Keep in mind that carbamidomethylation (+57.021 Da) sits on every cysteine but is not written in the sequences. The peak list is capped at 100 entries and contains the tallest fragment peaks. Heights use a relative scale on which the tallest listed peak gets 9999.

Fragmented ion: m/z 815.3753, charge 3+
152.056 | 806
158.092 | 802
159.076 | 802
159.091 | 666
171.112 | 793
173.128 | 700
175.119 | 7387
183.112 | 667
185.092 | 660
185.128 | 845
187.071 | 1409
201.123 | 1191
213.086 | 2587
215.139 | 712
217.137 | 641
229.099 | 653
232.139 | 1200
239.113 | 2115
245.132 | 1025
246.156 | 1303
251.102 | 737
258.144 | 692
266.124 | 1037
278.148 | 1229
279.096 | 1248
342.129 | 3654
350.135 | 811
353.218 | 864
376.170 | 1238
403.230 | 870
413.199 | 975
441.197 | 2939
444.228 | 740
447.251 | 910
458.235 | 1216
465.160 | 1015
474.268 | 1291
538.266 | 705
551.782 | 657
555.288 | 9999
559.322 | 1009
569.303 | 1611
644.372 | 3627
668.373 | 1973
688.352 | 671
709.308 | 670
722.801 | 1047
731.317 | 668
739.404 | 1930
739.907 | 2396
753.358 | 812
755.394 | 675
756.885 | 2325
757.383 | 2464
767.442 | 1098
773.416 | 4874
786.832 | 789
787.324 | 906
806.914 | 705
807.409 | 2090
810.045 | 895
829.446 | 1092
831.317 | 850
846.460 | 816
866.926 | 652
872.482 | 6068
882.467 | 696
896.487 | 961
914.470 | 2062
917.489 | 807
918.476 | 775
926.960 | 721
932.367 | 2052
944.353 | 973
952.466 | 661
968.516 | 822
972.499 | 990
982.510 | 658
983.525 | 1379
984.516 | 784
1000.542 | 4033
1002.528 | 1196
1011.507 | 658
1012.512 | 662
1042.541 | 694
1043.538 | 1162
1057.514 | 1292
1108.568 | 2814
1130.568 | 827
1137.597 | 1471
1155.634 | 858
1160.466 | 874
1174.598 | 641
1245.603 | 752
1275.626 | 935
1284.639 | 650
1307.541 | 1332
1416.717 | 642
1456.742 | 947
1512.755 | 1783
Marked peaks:
- y1, 175.119
- y3, 403.230
- y4, 474.268
- y6, 644.372
- y7, 773.416
- y8, 872.482
- y9, 1000.542
- y10, 1137.597
- y10++, 569.303
- y13, 1512.755
- y13++, 756.885
- y14++, 807.409
- y19+++, 753.358
- b2, 187.071
- b3, 350.135
- b4, 465.160
- b7, 831.317
- b8, 932.367
- b10, 1160.466
- b11, 1307.541
- b12++, 722.801
- b13++, 786.832
- y1-NH3, 158.092
- y9-NH3, 983.525
- y15-H2O++, 866.926
- a2, 159.076
- internal PMF, 376.170
- y13++ M+1, 757.383
Candidates: {"ADYDQTHTPMFHQVEGLALDR": "90%"}
Formula: C106H158N30O35S
Error: -7.6 ppm
Cleavages seen: 14 of 20
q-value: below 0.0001
Protein's organism: Ruegeria pomeroyi

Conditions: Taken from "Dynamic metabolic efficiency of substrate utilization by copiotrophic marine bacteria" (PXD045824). Organisms in this study: Alteromonas macleodii and Ruegeria pomeroyi DSS-3. Conditions of this sample: strain: DSS-3; material: cells; medium: glucose + acetate. The digest was prepared with trypsin. The data come from Orbitrap Fusion.